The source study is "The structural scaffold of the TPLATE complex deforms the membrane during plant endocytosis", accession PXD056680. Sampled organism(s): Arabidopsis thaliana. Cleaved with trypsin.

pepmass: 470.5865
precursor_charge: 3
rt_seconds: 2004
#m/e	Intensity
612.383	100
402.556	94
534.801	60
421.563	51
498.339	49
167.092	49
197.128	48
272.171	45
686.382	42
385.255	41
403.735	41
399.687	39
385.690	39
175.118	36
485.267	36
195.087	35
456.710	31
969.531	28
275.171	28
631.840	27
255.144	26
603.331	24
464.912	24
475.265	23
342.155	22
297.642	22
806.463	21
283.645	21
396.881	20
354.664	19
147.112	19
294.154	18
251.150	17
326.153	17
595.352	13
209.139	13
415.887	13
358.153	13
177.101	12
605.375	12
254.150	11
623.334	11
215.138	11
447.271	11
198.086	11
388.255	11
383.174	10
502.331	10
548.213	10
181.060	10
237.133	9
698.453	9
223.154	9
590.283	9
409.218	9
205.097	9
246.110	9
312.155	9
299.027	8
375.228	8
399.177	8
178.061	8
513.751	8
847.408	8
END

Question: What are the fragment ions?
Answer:
- internal GH-CO, 167.092
- y1, 175.118
- a2, 177.101
- internal GH, 195.087
- b2, 205.097
- internal HV-CO, 209.139
- internal HV, 237.133
- y2-NH3, 255.144
- y2, 272.171
- internal GHV, 294.154
- b3, 342.155
- internal YH(+57.02), 358.153
- y3, 385.255
- b6 2+, 399.687
- y9 3+, 402.556
- y6 2+, 403.735
- y10 3+, 421.563
- b7 2+, 456.710
- p-NH3 3+, 464.912
- y7 2+, 485.267
- y4, 498.339
- y8 2+, 534.801
- y5-NH3, 595.352
- y9 2+, 603.331
- y5, 612.383
- y10 2+, 631.840
- y6, 806.463
- y7, 969.531

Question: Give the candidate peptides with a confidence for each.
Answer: {"FGHVYH(+57.02)NLLPR": "90%"}